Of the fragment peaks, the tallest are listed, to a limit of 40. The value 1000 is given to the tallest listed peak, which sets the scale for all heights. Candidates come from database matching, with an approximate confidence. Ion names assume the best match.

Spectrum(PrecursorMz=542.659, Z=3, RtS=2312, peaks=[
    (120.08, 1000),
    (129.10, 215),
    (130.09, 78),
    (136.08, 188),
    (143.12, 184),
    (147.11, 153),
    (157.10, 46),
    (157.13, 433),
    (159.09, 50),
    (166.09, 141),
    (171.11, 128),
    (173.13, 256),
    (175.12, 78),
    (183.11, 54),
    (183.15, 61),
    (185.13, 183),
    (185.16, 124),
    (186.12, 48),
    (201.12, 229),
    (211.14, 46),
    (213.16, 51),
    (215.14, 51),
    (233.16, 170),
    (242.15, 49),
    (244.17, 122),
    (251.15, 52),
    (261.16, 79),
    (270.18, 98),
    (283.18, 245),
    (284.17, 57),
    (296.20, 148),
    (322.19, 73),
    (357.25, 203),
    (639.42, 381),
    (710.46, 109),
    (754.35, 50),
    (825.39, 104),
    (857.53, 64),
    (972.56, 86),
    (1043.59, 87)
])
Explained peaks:
  147.11 y1 +K
  357.25 y3 +PL
  639.42 y6 +PGK
  710.46 y7 +A
  857.53 y8 +F
  972.56 y9 +D
  1043.59 y10 +A
  201.12 b2 +LS
  129.10 y1-H2O
  130.09 y1-NH3
  183.11 b2-H2O
  296.20 b3-H2O
  173.13 a2
  143.12 internal GL-CO
  157.10 internal VG
  157.13 internal LA-CO
  171.11 internal GL
  183.15 internal PL-CO
  185.13 internal LA
  185.16 internal IV-CO
  186.12 internal GK
  211.14 internal PL
  213.16 internal IV
  242.15 internal GLA
  270.18 internal IVG
  283.18 internal PGK
  120.08 immonium F
Ranking:
1) LSIVGLADFAPGKPLK	99%
Elemental formula: C77H128N18O20; Cleavages seen: 8 of 15; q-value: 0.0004; Precursor neutral mass: 1624.955 Da; Residues the ladder does not order: L1-S2, I3-L6, P11-K13, P14-L15

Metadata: Sampled organism(s): Gallus gallus. Protein cleavage by trypsin. Mass spectrometer Q Exactive HF, fragmentation HCD.